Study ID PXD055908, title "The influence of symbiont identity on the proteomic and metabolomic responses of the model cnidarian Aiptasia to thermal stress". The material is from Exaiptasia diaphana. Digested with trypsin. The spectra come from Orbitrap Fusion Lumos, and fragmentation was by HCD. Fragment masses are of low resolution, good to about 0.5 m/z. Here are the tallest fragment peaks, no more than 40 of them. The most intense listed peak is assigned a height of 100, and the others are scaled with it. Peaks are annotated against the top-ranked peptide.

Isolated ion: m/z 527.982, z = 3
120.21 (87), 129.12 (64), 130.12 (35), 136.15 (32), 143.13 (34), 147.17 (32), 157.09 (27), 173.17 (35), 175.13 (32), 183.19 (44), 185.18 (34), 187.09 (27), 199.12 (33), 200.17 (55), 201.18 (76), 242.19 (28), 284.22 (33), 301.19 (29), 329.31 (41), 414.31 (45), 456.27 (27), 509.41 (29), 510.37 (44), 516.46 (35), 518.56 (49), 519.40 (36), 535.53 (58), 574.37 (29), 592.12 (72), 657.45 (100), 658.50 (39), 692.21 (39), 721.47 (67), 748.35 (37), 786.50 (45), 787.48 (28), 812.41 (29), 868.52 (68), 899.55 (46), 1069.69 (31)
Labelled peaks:
157.09,y1-18
173.17,y3^2
175.13,y1
200.17,b2
301.19,b3
329.31,y6^2
456.27,y4-17 or y13-17^3
535.53,y10^2
592.12,y11^2
657.45,y6
658.50,y6 isotope
692.21,y13^2
786.50,y7
787.48,y7 isotope
899.55,y8
1069.69,y10
Ranked matches:
* AQTVLGLIEPSKLGR | very strong, 99%
Mods: none; Explained intensity: 41%; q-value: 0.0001; Order not shown by the fragments: A1-Q2, G6-L7, P10-K12, L13-G14